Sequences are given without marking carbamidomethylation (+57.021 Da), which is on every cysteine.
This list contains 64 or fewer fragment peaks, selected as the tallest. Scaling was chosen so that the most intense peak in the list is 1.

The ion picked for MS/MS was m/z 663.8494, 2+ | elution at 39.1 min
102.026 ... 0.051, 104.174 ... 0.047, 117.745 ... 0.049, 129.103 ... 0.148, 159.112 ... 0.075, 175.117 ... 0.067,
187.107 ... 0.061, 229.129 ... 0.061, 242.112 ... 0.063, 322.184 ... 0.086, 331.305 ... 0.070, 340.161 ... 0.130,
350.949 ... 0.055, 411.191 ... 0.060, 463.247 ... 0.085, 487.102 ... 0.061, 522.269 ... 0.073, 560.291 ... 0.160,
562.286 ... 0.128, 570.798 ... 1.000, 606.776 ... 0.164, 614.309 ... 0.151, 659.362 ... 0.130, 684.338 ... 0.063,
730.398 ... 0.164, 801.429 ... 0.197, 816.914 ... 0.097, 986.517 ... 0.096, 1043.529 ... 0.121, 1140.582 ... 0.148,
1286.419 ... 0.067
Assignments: 159.112 is a2 | 175.117 is y1 | 187.107 is b2 | 242.112 is int SPG | 322.184 is y2 | 340.161 is int PGGQ | 522.269 is y10++ | 560.291 is y4 | 562.286 is y11-NH3++ | 570.798 is y11++ | 614.309 is y12++ | 659.362 is y5 | 730.398 is y6 | 801.429 is y7 | 986.517 is y9 | 1043.529 is y10 | 1140.582 is y11
Leading candidate: VSPGGQAAVTHFR (near certain)
Formula: C58H91N19O17
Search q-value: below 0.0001
Source protein: Pseudouridine synthase (BATR1942_02200, A0ABM5LU86)
Organism: Bacillus atrophaeus

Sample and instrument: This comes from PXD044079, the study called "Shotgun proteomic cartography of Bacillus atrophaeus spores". organism=Bacillus atrophaeus ATCC 9372. Proteolytic enzyme: trypsin. Spectra were acquired on Q Exactive HF.